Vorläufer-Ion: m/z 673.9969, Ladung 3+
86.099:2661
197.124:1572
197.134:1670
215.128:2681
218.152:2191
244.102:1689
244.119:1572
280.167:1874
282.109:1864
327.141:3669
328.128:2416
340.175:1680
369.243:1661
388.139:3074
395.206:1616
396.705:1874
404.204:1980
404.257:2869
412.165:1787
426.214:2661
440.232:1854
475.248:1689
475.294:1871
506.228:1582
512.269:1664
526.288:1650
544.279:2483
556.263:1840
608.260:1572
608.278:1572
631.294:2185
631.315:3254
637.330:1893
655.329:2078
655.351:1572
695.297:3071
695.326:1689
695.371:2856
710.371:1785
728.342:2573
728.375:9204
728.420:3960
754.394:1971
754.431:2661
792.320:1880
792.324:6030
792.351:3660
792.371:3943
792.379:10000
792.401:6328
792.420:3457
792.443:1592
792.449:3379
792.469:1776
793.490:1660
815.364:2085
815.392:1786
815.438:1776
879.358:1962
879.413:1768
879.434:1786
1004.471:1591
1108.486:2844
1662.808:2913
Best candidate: ELDPSLVSANDSPSGM[+15.9949]QTR - probable
Mods: oxidation on M16; Formula: C81H134N24O34S; Explained intensity: 23%; Bonds covered: 8 of 18; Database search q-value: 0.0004; Neutral mass: 2018.969 Da
Peaks accounted for: 728.375 -> y(7)-CH4SO | 792.371 -> y(7) | 631.315 -> y(6)-CH4SO | 1662.808 -> y(16) | 1108.486 -> y(10) | 86.099 -> immonium L/I | 655.329 -> b(6) | 754.394 -> b(7) | 637.330 -> b(6)-H2O | 396.705 -> y(7)++ | 879.413 -> y(8) | 695.326 -> y(6) | 608.278 -> y(5)

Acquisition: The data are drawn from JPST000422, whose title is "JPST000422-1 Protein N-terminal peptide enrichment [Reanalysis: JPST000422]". Experimental condition: run type: fraction series; organism: Homo sapiens; strain: HEK293T; material: cells; extract: TrypN digest, SCX salt gradient fractionation; fraction: SCX fraction 16. Proteolysis was carried out with trypsin. The measurements were made on Orbitrap Fusion Lumos.